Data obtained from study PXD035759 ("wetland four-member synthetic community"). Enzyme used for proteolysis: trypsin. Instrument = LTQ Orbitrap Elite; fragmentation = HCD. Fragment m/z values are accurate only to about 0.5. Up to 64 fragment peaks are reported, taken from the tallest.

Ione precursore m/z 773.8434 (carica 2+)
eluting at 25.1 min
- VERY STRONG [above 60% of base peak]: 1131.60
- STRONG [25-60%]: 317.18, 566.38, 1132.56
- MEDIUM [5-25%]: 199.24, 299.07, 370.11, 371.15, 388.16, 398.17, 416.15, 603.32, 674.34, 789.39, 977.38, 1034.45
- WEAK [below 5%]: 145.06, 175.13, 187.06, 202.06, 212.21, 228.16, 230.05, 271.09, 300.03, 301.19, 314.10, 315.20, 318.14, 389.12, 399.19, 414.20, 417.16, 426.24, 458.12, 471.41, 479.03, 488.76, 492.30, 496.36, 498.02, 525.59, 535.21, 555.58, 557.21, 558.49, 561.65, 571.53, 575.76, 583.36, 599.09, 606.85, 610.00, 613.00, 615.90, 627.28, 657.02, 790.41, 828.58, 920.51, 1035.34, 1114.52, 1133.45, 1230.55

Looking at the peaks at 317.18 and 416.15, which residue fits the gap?
The spacing of 98.97 matches valine (V), whose residue mass is 99.07.

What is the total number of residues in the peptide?
A total of 16 residues.

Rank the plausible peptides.
#1 SGGDVPGGMDAGEIER: secure, 99%

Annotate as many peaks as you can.
b2 = 145.06; y1 = 175.13; b3 = 202.06; b4-H2O = 299.07; b4 = 317.18; a5 = 388.16; b5-H2O = 398.17; b5 = 416.15; y11++ = 566.38; y5 = 603.32; y12++ = 615.90; b8 = 627.28; y6 = 674.34; y7 = 789.39; y7 13C = 790.41; y8 = 920.51; y9 = 977.38; y10 = 1034.45; y10 13C = 1035.34; y11-NH3 = 1114.52; y11 = 1131.60; y11 13C = 1132.56; y12 = 1230.55

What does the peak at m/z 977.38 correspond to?
The ion y9 gives the peak at m/z 977.38; it corresponds to the last 9 residues (GMDAGEIER), charge 1+.